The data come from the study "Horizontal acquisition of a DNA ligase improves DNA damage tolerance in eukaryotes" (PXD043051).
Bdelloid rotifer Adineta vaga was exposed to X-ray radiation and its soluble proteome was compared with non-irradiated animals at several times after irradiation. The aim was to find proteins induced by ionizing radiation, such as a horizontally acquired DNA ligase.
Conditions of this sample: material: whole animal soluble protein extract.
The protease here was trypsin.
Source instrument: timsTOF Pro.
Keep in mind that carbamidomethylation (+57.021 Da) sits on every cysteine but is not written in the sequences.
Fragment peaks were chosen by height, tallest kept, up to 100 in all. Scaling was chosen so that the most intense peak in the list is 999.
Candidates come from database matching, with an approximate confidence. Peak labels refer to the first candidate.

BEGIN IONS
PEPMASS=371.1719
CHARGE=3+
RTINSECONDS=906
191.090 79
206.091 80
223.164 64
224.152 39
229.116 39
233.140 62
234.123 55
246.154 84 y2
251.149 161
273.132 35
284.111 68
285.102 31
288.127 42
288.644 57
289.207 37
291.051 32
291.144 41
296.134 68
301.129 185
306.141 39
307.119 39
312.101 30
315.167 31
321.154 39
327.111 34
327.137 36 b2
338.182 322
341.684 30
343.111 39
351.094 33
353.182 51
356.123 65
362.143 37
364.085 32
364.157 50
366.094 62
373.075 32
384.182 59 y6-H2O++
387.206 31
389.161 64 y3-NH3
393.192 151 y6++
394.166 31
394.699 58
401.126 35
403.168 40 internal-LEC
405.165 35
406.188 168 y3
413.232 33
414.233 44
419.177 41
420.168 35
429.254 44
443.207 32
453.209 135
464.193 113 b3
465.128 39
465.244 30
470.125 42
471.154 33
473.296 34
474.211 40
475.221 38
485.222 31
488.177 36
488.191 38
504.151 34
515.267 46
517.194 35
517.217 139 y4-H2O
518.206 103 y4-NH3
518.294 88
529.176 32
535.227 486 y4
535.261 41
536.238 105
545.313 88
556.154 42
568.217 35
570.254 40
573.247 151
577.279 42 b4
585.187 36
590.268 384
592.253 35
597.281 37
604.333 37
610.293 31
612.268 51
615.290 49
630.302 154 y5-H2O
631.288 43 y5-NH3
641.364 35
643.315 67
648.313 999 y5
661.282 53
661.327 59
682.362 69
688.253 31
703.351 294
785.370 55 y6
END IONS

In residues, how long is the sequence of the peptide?
Residues: 8.

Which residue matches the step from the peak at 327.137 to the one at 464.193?
Taking the difference yields 137.056, in agreement with histidine (H), residue mass 137.059.

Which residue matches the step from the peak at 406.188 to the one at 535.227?
The interval measures 129.039 and matches glutamate (E), residue mass 129.043.

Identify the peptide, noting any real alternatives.
YYHLECAR - 98%

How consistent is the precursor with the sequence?
We calculate m/z 371.1712, so the error is +2.0 ppm.